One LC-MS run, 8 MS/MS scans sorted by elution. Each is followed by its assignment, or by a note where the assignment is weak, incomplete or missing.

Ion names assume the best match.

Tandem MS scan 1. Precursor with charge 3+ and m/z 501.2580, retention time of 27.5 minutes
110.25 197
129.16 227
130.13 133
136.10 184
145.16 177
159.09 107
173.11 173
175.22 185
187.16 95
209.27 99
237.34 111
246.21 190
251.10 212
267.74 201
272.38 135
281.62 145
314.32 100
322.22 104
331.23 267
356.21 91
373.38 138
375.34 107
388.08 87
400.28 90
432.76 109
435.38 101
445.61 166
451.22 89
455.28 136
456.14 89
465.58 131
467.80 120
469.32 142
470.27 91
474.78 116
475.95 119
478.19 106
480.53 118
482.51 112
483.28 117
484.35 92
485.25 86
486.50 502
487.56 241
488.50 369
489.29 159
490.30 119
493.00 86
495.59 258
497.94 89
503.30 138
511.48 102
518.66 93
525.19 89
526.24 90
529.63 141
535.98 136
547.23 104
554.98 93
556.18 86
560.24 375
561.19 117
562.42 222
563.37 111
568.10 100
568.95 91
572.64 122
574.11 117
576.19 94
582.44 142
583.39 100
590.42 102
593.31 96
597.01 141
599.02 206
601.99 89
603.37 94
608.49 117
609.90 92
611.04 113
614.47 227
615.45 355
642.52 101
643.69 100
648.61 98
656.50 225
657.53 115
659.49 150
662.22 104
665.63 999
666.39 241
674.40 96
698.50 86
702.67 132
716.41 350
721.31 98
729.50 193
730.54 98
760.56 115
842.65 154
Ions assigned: a2 = 145.16, b2 = 173.11, y1 = 175.22, a3 = 246.21, y3 = 373.38, y4 = 486.50, y5 = 614.47, y11 2+ = 665.63, b6 = 674.40, y6 = 729.50, y6 M+1 = 730.54
Leading candidate: ATTERDVN[Deamidated]QLTPR
Match confidence: moderate
Could also be: ATTERDVNQ[Deamidated]LTPR [very weak]
These differ only in where the modification sits.
Precursor neutral mass: 1500.752 Da

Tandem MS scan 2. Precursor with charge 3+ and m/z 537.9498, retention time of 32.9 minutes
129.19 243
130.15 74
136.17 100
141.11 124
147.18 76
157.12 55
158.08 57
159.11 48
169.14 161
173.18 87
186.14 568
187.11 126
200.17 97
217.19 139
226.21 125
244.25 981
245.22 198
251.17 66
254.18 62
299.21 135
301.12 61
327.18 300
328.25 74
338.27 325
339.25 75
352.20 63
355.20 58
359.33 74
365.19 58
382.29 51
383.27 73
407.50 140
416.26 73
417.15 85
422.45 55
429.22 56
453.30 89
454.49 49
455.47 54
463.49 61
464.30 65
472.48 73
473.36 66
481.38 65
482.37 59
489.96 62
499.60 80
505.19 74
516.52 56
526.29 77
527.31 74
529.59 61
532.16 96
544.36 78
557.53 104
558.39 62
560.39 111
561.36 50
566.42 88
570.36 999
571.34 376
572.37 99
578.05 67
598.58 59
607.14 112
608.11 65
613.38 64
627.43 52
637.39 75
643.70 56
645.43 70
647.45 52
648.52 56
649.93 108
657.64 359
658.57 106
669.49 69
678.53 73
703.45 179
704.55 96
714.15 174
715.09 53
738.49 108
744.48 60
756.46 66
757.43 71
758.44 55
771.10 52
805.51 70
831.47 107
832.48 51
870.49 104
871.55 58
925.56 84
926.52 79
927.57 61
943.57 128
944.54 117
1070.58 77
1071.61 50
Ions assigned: y1-H2O = 129.19, y1 = 147.18, b2-NH3 = 169.14, b2 = 186.14, y2-H2O = 226.21, y2 = 244.25, b3 = 299.21, y3 = 359.33, b4-H2O = 382.29, b4-NH3 = 383.27, b5-H2O = 481.38, prec-H2O 3+ = 532.16, y10 2+ = 557.53, y5 = 570.36, y5 M+1 = 571.34, y11 2+ = 607.14, b6 = 613.38, b12 2+ = 627.43, y12 2+ = 657.64, y6 = 669.49, y13 2+ = 714.15, y7 = 756.46, y14 2+ = 771.10, b9-H2O = 925.56, b9 = 943.57
Leading candidate: ANITVNKN[Deamidated]SVPNDPK
Match confidence: weak
Could also be: ANITVN[Deamidated]KNSVPNDPK [weak]
These differ only in where the modification sits.
Precursor neutral mass: 1610.828 Da

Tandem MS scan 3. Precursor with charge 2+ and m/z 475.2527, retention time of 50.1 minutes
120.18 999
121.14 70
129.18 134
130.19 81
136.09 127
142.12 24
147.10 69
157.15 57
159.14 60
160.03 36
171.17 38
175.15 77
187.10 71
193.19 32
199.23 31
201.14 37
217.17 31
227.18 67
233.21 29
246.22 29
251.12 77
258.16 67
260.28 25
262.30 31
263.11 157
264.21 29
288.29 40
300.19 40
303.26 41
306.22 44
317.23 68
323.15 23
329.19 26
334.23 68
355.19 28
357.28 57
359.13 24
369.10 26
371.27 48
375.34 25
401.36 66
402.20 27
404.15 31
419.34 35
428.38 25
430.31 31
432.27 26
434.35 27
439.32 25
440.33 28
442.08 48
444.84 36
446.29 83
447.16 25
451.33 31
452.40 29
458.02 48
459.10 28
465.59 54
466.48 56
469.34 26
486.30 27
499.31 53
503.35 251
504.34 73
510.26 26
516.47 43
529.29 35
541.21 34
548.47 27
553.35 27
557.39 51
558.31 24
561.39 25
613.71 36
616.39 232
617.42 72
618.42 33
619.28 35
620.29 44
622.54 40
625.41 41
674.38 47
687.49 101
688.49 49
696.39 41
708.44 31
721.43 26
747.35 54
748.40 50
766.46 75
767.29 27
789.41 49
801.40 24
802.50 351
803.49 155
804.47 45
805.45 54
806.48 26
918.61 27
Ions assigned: y1-H2O = 129.18, y1 = 147.10, b2 = 263.11, a3 = 306.22, b3 = 334.23, y4 = 446.29, y5 = 503.35, y6 = 616.39, y6 M+1 = 617.42, y7 = 687.49, y7 M+1 = 688.49, y8 = 802.50, b8 = 803.49, b8 M+1 = 804.47
Leading candidate: FN[Deamidated]AIGEAVK
Match confidence: strong
Could also be: n/a
Mods: deamidation on N2; Error: -0.8 ppm; Bonds covered: 6 of 8; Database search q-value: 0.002; Precursor neutral mass: 948.491 Da

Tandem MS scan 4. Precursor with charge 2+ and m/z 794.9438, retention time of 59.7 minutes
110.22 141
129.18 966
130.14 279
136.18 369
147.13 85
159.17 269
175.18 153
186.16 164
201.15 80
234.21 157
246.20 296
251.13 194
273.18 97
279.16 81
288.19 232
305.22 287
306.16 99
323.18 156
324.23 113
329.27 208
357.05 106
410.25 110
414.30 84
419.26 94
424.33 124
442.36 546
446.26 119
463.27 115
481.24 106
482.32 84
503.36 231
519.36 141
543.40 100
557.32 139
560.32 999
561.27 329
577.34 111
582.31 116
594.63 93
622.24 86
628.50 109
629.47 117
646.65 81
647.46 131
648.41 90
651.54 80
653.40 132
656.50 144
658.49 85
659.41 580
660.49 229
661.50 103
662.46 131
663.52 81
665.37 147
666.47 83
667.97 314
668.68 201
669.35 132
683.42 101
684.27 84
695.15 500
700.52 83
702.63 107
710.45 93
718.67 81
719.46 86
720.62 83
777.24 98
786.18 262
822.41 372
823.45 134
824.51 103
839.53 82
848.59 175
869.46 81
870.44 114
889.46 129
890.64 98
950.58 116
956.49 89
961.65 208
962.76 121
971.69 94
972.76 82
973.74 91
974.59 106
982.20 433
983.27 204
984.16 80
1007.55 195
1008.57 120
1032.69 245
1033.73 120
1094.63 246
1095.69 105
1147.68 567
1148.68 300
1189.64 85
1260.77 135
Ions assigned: y1-H2O = 129.18, y1 = 147.13, b2 = 201.15, y2 = 234.21, y3-NH3 = 288.19, y3 = 305.22, b3 = 329.27, a4 = 414.30, b4-H2O = 424.33, b4 = 442.36, y5 = 519.36, b5 = 557.32, b6 = 628.50, y13 2+ = 695.15, y7 = 719.46, prec-H2O 2+ = 786.18, y8 = 848.59, b8 = 870.44, y9 = 961.65, y9 M+1 = 962.76, y10 = 1032.69, y10 M+1 = 1033.73, y11 = 1147.68, y11 M+1 = 1148.68, y12 = 1260.77
Leading candidate: AEKIN[Deamidated]ALETVTIASK
Match confidence: very strong
Could also be: n/a
Mods: deamidation on N5; Error: +0.7 ppm; Bonds covered: 11 of 14; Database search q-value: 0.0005; Precursor neutral mass: 1587.873 Da

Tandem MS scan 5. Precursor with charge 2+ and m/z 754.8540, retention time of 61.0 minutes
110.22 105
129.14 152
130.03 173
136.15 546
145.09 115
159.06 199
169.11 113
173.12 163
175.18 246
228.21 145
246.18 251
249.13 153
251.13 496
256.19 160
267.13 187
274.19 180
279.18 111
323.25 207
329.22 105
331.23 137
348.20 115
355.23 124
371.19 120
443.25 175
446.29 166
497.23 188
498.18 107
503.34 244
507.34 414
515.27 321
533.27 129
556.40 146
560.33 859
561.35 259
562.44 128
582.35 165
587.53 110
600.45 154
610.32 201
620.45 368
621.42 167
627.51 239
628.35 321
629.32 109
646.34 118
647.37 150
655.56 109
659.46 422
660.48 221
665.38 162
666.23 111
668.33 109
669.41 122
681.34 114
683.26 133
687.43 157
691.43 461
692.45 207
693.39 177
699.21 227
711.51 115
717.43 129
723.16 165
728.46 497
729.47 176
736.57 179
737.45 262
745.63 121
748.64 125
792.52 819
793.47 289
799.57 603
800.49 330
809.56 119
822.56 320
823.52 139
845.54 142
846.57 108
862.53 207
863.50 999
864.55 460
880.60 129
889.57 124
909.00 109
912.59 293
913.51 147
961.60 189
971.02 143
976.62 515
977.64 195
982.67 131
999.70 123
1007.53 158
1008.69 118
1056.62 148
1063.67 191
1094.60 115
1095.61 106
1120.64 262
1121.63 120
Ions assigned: a2 = 145.09, b2 = 173.12, y1 = 175.18, a3 = 246.18, b3-H2O = 256.19, b3 = 274.19, b4-H2O = 371.19, b5 = 446.29, y4 = 507.34, b6-H2O = 515.27, b6 = 533.27, y5 = 620.45, y5 M+1 = 621.42, b7-H2O = 628.35, b7 = 646.34, y6 = 691.43, y6 M+1 = 692.45, b8 = 717.43, y7 = 792.52, y7 M+1 = 793.47, y8-H2O = 845.54, y8 = 863.50, y8 M+1 = 864.55, y9 = 976.62, y9 M+1 = 977.64, y10 = 1063.67, y11 = 1120.64, y11 M+1 = 1121.63
Leading candidate: N[Deamidated]GTDGSLATAINAM[Oxidation]R
Match confidence: very strong
Could also be: n/a
Mods: deamidation on N1 and oxidation on M14; Error: -0.1 ppm; Bonds covered: 11 of 14; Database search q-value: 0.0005; Precursor neutral mass: 1507.693 Da

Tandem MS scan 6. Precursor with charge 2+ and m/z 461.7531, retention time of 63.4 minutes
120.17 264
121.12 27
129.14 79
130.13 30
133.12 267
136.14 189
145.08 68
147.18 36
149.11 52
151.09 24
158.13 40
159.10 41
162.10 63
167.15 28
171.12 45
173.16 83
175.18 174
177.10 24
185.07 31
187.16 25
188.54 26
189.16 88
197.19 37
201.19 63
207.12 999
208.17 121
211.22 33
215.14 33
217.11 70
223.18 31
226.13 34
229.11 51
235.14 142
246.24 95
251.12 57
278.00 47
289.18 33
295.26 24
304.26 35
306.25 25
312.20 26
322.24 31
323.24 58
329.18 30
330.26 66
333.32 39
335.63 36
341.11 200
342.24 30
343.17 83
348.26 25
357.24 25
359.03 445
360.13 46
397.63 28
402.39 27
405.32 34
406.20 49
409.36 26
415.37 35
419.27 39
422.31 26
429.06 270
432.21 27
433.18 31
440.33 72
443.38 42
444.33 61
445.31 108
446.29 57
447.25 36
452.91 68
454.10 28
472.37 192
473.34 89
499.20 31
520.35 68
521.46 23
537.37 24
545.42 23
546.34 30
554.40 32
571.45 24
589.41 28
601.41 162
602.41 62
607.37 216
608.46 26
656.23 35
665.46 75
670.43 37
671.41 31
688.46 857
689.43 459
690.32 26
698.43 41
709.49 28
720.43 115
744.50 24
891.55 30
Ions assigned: imm F = 120.17, y1-NH3 = 158.13, y1 = 175.18, a2 = 207.12, b2-H2O = 217.11, b2 = 235.14, y2 = 246.24, b3-H2O = 304.26, b3 = 322.24, b4-H2O = 433.18, y4 = 472.37, b5-H2O = 546.34, y5 = 601.41, y5 M+1 = 602.41, y6-H2O = 670.43, y6 = 688.46, y6 M+1 = 689.43, a7 = 720.43
Leading candidate: SFSELLAR
Match confidence: very strong
Could also be: n/a
Mods: none; Error: -0.4 ppm; Bonds covered: 5 of 7; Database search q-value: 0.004; Precursor neutral mass: 921.492 Da

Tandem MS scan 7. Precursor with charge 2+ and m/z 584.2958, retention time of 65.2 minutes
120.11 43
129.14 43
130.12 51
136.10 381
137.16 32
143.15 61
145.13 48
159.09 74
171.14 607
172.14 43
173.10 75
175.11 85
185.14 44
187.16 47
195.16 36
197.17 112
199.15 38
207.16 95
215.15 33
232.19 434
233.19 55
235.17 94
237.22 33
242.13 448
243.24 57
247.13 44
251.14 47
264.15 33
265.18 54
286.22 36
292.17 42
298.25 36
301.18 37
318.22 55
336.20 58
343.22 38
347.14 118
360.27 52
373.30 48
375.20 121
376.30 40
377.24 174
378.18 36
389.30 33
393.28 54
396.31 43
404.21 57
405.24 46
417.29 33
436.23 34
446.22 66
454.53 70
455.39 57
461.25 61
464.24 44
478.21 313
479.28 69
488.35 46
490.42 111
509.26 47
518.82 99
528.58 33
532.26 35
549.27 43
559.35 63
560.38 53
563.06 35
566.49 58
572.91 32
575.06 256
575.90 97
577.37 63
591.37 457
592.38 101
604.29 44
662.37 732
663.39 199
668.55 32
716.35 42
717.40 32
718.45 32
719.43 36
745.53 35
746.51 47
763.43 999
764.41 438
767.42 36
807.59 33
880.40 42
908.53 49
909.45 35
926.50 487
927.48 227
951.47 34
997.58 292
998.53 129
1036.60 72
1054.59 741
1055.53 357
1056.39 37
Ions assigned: imm Y = 136.10, a2 = 143.15, b2 = 171.14, y1 = 175.11, y2-NH3 = 215.15, y2 = 232.19, b3 = 242.13, y3 = 347.14, a4 = 377.24, y4-NH3 = 461.25, y4 = 478.21, y4 M+1 = 479.28, b5-H2O = 488.35, y9-H2O 2+ = 490.42, y10-H2O 2+ = 518.82, b6-H2O = 559.35, b6 = 577.37, y5 = 591.37, y5 M+1 = 592.38, y6 = 662.37, y6 M+1 = 663.39, y7 = 763.43, y7 M+1 = 764.41, y8 = 926.50, y8 M+1 = 927.48, y9 = 997.58, y9 M+1 = 998.53, y10-H2O = 1036.60, y10 = 1054.59, y10 M+1 = 1055.53
Leading candidate: IGAYTALMDGR
Match confidence: very strong
Could also be: n/a
Mods: none; Error: +1.4 ppm; Bonds covered: 10 of 10; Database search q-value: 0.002; Precursor neutral mass: 1166.577 Da

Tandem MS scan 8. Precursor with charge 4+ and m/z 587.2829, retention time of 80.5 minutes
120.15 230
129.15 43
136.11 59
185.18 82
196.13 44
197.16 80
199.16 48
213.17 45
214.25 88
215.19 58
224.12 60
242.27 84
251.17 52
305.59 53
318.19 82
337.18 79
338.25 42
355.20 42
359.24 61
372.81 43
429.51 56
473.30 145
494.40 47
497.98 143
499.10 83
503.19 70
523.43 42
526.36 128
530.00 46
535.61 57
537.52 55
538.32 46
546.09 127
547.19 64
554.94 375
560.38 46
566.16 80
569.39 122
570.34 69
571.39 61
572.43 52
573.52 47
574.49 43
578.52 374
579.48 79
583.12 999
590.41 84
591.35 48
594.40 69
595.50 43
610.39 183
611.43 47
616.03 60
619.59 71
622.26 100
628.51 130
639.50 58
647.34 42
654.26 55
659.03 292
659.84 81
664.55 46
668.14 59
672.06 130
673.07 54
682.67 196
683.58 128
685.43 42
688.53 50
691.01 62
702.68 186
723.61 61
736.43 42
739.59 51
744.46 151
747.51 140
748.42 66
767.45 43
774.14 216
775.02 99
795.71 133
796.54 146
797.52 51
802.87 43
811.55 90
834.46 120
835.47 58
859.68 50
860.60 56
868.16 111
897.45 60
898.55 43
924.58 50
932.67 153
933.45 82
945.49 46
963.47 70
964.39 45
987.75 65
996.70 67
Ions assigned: imm F = 120.15, a2 = 214.25, b2 = 242.27, b3 = 355.20, y3 = 359.24, y4 = 473.30, y9 2+ = 497.98, y10 2+ = 526.36, y11 2+ = 554.94, prec-H2O 4+ = 583.12, b5-H2O = 594.40, y5 = 610.39, y5 M+1 = 611.43, y17 3+ = 622.26, y12 2+ = 628.51, y13 2+ = 672.06, y19 3+ = 702.68, y14 2+ = 747.51, b15-H2O 2+ = 795.71, y7 = 796.54, y7 M+1 = 797.52, y15 2+ = 811.55, y16 2+ = 868.16, y8 = 897.45, y8 M+1 = 898.55, y17 2+ = 932.67
Leading candidate: QLLQELQESFGGPTGEHNSPR plus a sodium ion in place of a proton (+21.982 Da), site not determined
Match confidence: strong
Could also be: n/a
Precursor neutral mass: 2345.102 Da

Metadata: Digestion protease: trypsin. Data were collected with HCD fragmentation on Orbitrap Fusion. Expect fragment mass errors of up to 0.5 m/z.